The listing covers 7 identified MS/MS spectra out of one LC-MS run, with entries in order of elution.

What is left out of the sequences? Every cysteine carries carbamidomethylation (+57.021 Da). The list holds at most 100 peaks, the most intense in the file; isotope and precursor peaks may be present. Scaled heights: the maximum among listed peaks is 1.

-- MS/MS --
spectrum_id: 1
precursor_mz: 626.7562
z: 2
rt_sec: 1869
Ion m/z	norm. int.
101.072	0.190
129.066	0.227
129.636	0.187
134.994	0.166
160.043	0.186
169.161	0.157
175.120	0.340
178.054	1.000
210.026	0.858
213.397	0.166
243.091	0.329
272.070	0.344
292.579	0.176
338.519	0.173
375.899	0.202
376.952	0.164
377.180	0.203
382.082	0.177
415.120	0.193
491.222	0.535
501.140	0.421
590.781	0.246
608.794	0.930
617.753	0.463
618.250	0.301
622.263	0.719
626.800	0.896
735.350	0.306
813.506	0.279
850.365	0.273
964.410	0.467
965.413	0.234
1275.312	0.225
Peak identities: 175.12: y1 +R, 377.18: y3 +SD, 491.22: y4 +N, 622.26: y5 +M, 735.35: y6 +L, 850.37: y7 +D, 964.41: y8 +N, 272.07: b2-NH3, 501.14: b4-NH3, 101.07: a1, 617.75: p-H2O^2, 618.25: p-H2O^2 isotope, 965.41: y8 isotope
Rank 1: QCNDLMNSDR - 99%
Cleavages seen: 7 of 9

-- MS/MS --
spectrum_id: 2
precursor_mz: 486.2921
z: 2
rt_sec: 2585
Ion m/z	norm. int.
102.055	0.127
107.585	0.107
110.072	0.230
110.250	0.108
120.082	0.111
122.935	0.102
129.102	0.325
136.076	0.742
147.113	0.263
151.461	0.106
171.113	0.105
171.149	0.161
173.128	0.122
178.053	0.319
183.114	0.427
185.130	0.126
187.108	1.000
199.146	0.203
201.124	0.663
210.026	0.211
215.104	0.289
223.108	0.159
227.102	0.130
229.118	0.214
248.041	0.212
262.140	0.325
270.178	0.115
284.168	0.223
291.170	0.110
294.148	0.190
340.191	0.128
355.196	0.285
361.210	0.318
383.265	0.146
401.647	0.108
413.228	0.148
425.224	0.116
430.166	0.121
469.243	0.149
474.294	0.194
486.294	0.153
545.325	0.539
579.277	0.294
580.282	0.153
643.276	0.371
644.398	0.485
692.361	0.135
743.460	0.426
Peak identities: 147.11: y1 +K, 262.14: y2 +D, 361.21: y3 +V, 474.29: y4 +L, 545.33: y5 +A, 644.40: y6 +V, 743.46: y7 +V, 229.12: b2 +EV, 129.10: y1-H2O, 102.06: a1, 201.12: a2, 486.29: p^2, 383.27: int VVAL
Rank 1: EVVVALVDK - 99%
Cleavages seen: 7 of 8

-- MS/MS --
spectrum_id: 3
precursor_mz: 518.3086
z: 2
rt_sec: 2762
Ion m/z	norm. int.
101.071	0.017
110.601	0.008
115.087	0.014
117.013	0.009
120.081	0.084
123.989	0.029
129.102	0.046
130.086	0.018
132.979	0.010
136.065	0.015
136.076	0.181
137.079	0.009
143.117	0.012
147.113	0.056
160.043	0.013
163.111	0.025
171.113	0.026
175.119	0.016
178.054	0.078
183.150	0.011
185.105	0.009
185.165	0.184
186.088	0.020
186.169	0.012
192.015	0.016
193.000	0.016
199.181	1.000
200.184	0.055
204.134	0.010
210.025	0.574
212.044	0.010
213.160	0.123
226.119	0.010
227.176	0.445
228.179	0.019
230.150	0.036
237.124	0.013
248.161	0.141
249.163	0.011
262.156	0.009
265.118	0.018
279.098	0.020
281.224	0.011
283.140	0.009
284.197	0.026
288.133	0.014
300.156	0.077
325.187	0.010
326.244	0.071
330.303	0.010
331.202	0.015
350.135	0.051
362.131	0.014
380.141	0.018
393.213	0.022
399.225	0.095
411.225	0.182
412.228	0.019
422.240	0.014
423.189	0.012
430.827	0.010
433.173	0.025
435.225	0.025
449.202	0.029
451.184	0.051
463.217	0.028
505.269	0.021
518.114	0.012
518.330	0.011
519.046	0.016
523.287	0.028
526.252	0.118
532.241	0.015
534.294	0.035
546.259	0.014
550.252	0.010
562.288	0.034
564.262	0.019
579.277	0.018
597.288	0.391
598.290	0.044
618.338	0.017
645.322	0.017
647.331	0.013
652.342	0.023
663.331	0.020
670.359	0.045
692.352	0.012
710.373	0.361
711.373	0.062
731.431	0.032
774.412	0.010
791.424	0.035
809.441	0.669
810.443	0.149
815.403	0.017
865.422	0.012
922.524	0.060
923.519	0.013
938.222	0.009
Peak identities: 147.11: y1 +K, 248.16: y2 +T, 411.23: y3 +Y, 526.25: y4 +D, 597.29: y5 +A, 710.37: y6 +I, 809.44: y7 +V, 922.52: y8 +I, 227.18: b2 +LI, 326.24: b3 +V, 129.10: y1-H2O, 130.09: y1-NH3, 230.15: y2-H2O, 393.21: y3-H2O, 579.28: y5-H2O, 791.42: y7-H2O, 199.18: a2, 185.17: int IV-CO, 213.16: int IV, 237.12: int YT-CO, 265.12: int YT, 279.10: int DY, 284.20: int VIA, 300.16: int IAD, 350.14: int ADY, 399.23: int VIAD, 451.18: int ADYT, 463.22: int IADY, 136.08: imm. Y, 137.08: imm. Y isotope, 186.17: int IV-CO isotope, 200.18: a2 isotope, 228.18: b2 isotope, 249.16: y2 isotope, 412.23: y3 isotope, 598.29: y5 isotope, 711.37: y6 isotope, 810.44: y7 isotope
Rank 1: LIVIADYTK - 99%
Cleavages seen: 8 of 8

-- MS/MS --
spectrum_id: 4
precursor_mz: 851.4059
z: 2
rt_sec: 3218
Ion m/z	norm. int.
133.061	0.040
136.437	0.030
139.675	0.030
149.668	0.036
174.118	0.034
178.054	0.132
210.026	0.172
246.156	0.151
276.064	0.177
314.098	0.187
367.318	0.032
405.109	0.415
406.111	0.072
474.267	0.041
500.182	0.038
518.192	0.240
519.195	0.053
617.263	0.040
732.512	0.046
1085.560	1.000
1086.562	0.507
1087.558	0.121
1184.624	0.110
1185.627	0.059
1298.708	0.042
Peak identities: 246.16: y2 +AR, 474.27: y4 +LD, 1085.56: y10, 1184.62: y11 +V, 276.06: b2 +DC, 405.11: b3 +E, 518.19: b4 +L, 617.26: b5 +V, 500.18: b4-H2O, 406.11: b3 isotope, 519.20: b4 isotope, 1086.56: y10 isotope, 1087.56: y10 2nd isotope, 1185.63: y11 isotope
Rank 1: DCELVPLNASELDAR - 90%
Cleavages seen: 6 of 14

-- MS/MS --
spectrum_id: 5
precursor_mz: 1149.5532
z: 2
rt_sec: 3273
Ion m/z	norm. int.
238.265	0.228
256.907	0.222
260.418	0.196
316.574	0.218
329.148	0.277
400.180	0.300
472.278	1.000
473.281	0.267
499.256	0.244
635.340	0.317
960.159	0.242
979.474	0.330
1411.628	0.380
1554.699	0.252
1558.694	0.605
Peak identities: 472.28: y4, 635.34: y5 +Y, 979.47: y8 +NTE, 1411.63: y13, 1558.69: y14 +F, 329.15: b4, 400.18: b5 +A, 499.26: b6 +V, 473.28: y4 isotope
Rank 1: AAADAVQIFGGNGFNTEYPVEK - 90%
Cleavages seen: 8 of 21

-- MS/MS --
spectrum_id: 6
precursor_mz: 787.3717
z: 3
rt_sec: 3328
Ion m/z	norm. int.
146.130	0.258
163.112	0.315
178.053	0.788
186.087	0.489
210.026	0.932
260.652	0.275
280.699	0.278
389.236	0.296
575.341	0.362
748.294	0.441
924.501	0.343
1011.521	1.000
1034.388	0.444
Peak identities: 389.24: y3 +IEK, 575.34: y5 +SV, 924.50: y8 +SYV, 1011.52: y9 +S, 186.09: b2 +GQ, 748.29: int PM(ox)QM(ox)LD
Rank 1: GQPM(ox)QM(ox)LDSDTISSYVSVIEK - 90%
Cleavages seen: 5 of 20

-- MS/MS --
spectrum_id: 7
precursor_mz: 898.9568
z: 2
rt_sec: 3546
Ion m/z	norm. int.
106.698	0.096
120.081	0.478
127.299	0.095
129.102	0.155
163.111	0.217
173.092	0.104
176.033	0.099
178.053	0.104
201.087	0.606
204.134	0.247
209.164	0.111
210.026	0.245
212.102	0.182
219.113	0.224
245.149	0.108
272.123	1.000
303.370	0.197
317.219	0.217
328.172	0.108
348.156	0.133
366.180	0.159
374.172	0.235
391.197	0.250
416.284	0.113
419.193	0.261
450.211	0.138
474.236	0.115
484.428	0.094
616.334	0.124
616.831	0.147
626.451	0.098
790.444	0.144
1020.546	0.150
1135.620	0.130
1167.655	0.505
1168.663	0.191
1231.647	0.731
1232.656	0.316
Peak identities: 204.13: y2 +GK, 317.22: y3 +L, 416.28: y4 +V, 790.44: y7 +NM(ox)L, 1020.55: y9 +MV, 1231.65: y11 +PN, 616.33: y11^2, 201.09: b2 +AE, 272.12: b3 +A, 419.19: b4 +F, 129.10: y1-H2O, 1167.66: y11-CH4SO, 173.09: a2, 391.20: a4, 212.10: int PN, 219.11: int AF, 348.16: int EAF, 366.18: int AFF, 474.24: int VNM(ox)L, 120.08: imm. F, 616.83: y11^2 isotope, 1168.66: y11-CH4SO isotope, 1232.66: y11 isotope
Rank 1: AEAFFPNMVNM(ox)LVLGK - 98%
Cleavages seen: 9 of 15

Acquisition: The digestion used trypsin. MS2 spectra: HCD, acquired on Q Exactive.